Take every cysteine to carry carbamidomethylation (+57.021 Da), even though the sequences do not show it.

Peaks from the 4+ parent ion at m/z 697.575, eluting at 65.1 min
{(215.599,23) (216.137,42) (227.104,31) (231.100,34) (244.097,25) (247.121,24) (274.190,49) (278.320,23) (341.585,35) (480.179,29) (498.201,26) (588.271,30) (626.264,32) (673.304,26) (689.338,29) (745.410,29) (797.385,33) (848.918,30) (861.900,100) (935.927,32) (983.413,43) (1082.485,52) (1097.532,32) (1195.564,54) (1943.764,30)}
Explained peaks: b5 498.201, b6 626.264, b9 983.413, b10 1082.485, b11 1195.564, b14 2+ 797.385, b15 2+ 861.900, y2-H2O 227.104, b5-H2O 480.179, SK internal 216.137, NE internal 244.097
Proposed peptides:
1. SDSAHQIDEVLHFNEFSQNESKEP, 90%
Theoretical neutral mass: 2786.2420 Da
Bonds covered: 7 of 23
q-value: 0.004
Source protein: Serpin B12 (SERPINB12, Q96P63)
Protein positions: 48-71
Taxon: Homo sapiens
Precursor neutral mass: 2786.271 Da
Specificity: one end was not made by the enzyme

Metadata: The sample derives from Homo sapiens. The sample: material: epidermal skin (pooled from donors); extract: ProteaseMAX surfactant; time: 16 h trypsin digestion; digestion temperature: 37 °C. Proteolysis: trypsin. The instrument was Q Exactive.